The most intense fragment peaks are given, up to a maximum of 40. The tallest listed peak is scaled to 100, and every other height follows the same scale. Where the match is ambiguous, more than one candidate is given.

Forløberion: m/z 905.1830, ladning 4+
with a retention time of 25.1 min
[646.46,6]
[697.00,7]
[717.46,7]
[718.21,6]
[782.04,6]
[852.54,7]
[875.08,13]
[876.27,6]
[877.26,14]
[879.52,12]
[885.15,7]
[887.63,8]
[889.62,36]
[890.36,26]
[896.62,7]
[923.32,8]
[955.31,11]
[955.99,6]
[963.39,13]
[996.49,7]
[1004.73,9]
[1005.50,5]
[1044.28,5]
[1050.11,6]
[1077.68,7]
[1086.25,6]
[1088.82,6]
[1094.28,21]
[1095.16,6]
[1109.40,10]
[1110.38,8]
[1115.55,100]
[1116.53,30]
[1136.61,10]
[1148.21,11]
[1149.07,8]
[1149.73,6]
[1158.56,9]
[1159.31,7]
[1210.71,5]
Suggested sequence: DVMQNHLLQMLC[Propionamide]LVAM[Oxidation]EKPASTNSDDVRDEK [less likely]; DVMQNHLLQM[Oxidation]LC[Propionamide]LVAMEKPASTNSDDVRDEK [less likely]; DVM[Oxidation]QNHLLQMLC[Propionamide]LVAMEKPASTNSDDVRDEK [less likely]
Positional isomers that this scan does not fully resolve.
Peak labels, taking the likeliest candidate:
- y5+, 646.46
- y13++, 717.46
- y23+++, 889.62
- y17++ or b16-H2O++, 955.31
- y8+, 963.39
- y18++, 1004.73
- y20++, 1148.21
- b10+, 1210.71

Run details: The material is from Homo sapiens. Conditions of this sample: strain: HEK293T; material: Flag-immunopurified G6PD from cells; genotype: G6PD site-specific acetyl-lysine K386; extract: in-gel trypsin digest of G6PD band. The proteins were cleaved with trypsin. How were the spectra acquired? On LTQ Orbitrap, using CID. The fragment scans are low resolution (about ±0.5 m/z).